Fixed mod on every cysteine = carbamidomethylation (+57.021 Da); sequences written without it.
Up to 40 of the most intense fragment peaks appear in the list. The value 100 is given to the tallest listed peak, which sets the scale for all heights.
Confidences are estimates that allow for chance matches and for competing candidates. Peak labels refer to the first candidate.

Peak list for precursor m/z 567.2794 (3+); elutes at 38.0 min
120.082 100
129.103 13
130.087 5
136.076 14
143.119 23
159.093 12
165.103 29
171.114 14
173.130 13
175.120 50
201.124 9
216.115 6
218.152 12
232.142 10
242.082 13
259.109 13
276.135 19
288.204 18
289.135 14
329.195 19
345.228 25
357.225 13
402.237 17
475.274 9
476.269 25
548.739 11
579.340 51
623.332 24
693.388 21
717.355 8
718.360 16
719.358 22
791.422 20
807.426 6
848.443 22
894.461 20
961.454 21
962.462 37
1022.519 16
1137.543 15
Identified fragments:
mz,ion
175.120,y1 +R
288.204,y2 +L
345.228,y3 +G
579.340,y5 +PH
693.388,y6 +N
807.426,y7 +N
894.461,y8 +S
1022.519,y10 +GA
1137.543,y11 +D
276.135,b2 +FQ
259.109,b2-NH3
143.119,int. GL-CO
171.114,int. GL
173.130,int. SL-CO
201.124,int. SL
120.082,immonium F
Proposed sequence: FQSSLDGASNNPHGLR
Match probability: 99%
Mods: none
Molecular formula: C71H110N24O25
Theoretical neutral mass: 1698.8074 Da
Mass error: +5.3 ppm
Share of listed intensity explained: 51%
Organism: Homo sapiens
Observed mass: 1698.816 Da
Residues whose order the peaks leave open: F1-Q2, S3-L5, G7-A8, P12-H13

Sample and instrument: The sample was sourced from Homo sapiens. Fragmented by HCD.